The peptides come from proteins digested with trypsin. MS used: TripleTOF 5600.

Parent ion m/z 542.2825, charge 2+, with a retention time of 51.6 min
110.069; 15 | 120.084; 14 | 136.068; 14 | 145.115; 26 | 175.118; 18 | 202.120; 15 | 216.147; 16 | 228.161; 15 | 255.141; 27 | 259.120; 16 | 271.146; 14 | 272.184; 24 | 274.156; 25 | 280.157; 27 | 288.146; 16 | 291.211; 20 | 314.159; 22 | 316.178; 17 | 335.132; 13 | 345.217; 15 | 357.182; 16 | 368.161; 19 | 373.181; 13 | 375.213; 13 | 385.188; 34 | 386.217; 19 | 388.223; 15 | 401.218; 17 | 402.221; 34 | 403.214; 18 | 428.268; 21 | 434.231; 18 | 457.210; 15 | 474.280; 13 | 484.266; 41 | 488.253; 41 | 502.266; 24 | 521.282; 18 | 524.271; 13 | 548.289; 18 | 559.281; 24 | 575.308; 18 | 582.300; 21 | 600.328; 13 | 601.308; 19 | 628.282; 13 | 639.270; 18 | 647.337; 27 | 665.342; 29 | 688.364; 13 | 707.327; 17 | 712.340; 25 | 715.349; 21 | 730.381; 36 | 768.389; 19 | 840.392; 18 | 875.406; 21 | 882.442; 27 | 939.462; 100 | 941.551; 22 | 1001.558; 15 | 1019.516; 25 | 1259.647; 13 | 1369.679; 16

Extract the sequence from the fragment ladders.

The precursor ion at m/z 542.2825 carries charge 2+, so its neutral mass is 1082.550 Da.

y series, C-terminal end first, starting from the mass of water plus a proton (19.018):
y1 175.118: +156.100 = R
y? 582.300: +407.182 = unidentified residues
y? 768.389: +186.089 = a gap, perhaps W, or S + V
y? 882.442: +114.053 = N
Remainder from the last y ion to MH+: 201.12 = G with the terminal +144.10

Beginning at a proton (1.007), read the b ions from the N-terminus:
b2 316.178: +315.171 = a gap, perhaps G + N, after taking off the terminal +144.10
b3 403.214: +87.036 = S
b4 502.266: +99.052 = V
b5 665.342: +163.076 = Y
From the last b ion to the whole peptide (MH+ - H2O): 400.21 = unidentified residues

Joining the ladders at b 665.342 and y 175.118: 244.11 = a gap, perhaps F + P, or L/I + M, or M(+15.99) + P

Putting the steps together: [+144.1021]-GNSVY[gap 244.11]R. This is not a full sequence.

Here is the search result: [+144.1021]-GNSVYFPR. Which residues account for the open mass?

FP accounts for the 244.11 gap (calc. 244.121).
Its calculated mass is 1082.563 Da, and the precursor gives 1082.550.

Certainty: secure, 99%
Explained peaks:
- y1, 175.118
- y4, 582.300
- y6, 768.389
- y7, 882.442
- b2, 316.178
- b3, 403.214
- b4, 502.266
- b5, 665.342
- y2-NH3, 255.141
- y3-NH3, 402.221
- b3-H2O, 385.188
- b4-H2O, 484.266
- b5-H2O, 647.337
- a3, 375.213
- a4, 474.280